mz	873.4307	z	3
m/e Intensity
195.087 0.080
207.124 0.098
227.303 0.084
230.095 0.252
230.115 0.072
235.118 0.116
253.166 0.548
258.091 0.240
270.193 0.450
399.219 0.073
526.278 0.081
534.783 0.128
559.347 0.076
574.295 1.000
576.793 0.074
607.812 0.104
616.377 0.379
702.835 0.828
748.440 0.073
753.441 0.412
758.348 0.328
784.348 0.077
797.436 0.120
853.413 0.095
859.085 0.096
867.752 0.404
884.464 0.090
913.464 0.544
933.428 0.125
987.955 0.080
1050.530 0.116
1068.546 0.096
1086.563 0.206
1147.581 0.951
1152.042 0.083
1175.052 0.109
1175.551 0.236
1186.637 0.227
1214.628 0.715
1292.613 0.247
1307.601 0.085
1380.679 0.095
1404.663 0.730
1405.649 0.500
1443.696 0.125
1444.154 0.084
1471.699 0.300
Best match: LRPGMLESTTQPC[Carbamidomethyl]PHC[Carbamidomethyl]HGTGLIR
Conf.: high
Elemental formula: C109H180N36O33S3 | Monoisotopic mass: 2617.2676 Da | Mass error: +1.0 ppm | Intensity explained: 83% | From protein: Ribonuclease E (rne, A1B6A5) | Observed mass: 2617.270 Da | Stretches of unproven order: L1-R2, P3-E7, G18-R23
Explained peaks:
| m/z | ion |
|---|---|
| 616.377 | y6 |
| 753.441 | y7 |
| 913.464 | y8 |
| 1050.530 | y9 |
| 1147.581 | y10 |
| 574.295 | y10++ |
| 1307.601 | y11 |
| 1404.663 | y12 |
| 702.835 | y12++ |
| 1175.052 | y21++ |
| 270.193 | b2 |
| 797.436 | b7 |
| 399.219 | b7++ |
| 884.464 | b8 |
| 1086.563 | b10 |
| 1214.628 | b11 |
| 607.812 | b11++ |
| 1471.699 | b13 |
| 853.413 | b15++ |
| 933.428 | b16++ |
| 758.348 | y13-NH3++ |
| 253.166 | b2-NH3 |
| 1068.546 | b10-H2O |
| 534.783 | b10-H2O++ |
| 867.752 | p-NH3+++ |
| 195.087 | HG internal |
| 207.124 | PH-CO internal |
| 230.095 | PC[Carbamidomethyl]-CO internal |
| 230.115 | TQ internal |
| 235.118 | PH internal |
| 258.091 | PC[Carbamidomethyl] internal |
| 1175.551 | y21++ 13C |

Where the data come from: Sample origin: Paracoccus denitrificans PD1222. Experimental condition: strain: PD1222; material: cells; time: mid-exponential phase; extract: SDS lysate, tryptic peptides (SP3). Protease: trypsin. Run on Q Exactive.